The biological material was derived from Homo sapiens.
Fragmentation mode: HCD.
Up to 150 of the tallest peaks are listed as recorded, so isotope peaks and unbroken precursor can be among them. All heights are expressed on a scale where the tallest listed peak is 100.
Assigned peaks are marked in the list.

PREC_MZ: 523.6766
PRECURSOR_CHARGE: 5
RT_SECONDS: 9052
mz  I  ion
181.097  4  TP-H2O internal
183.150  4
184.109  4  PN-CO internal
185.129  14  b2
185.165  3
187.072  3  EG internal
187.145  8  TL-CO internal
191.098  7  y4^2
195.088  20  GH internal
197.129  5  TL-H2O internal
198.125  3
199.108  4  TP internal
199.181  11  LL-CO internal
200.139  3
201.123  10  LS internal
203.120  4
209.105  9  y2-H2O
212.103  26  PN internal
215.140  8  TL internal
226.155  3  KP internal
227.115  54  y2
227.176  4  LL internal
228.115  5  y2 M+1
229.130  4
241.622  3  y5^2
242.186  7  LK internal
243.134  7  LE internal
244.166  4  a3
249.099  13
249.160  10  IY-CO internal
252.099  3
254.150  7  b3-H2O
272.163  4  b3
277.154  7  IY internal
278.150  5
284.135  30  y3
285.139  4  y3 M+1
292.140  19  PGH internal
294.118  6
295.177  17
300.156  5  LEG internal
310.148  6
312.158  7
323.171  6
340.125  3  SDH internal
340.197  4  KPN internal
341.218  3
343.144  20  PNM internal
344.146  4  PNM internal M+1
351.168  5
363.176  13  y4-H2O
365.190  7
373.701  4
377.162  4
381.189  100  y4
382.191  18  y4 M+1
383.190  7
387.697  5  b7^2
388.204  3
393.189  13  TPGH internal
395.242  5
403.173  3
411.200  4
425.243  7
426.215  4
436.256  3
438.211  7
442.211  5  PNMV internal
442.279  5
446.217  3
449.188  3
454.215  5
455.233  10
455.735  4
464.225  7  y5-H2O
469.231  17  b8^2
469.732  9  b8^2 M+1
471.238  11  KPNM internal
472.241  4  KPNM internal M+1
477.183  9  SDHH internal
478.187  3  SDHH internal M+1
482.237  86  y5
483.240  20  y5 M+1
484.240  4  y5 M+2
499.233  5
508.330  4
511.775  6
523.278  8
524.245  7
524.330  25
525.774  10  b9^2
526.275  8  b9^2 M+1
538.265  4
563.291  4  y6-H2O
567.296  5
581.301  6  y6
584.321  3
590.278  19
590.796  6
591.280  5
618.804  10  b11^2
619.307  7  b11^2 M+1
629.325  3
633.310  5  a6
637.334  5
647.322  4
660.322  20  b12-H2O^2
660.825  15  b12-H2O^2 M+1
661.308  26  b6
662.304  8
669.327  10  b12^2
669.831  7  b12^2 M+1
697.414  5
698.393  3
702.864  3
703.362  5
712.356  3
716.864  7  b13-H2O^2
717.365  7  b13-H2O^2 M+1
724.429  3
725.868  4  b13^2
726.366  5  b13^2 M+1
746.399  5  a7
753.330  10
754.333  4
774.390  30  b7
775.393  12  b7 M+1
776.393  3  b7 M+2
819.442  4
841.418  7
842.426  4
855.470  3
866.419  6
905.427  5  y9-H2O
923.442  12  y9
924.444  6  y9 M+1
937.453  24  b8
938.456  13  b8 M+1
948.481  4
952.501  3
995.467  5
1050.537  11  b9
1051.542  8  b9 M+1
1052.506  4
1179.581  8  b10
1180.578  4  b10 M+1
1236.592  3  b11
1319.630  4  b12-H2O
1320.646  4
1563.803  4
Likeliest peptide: ALSDHHIYLEGTLLKPNMVTPGHA
Estimated confidence: 99%
Modified residues: none
Precursor mass error: +3.5 ppm
Share of listed intensity explained: 71%
Bonds covered: 16 of 23
Protein match: Fructose-bisphosphate aldolase A (ALDOA, P04075)
Protein's organism: Homo sapiens
Precursor neutral mass: 2613.347 Da
Residues whose order the peaks leave open: A1-L2, D4-H6, L14-K15, P16-M18, H23-A24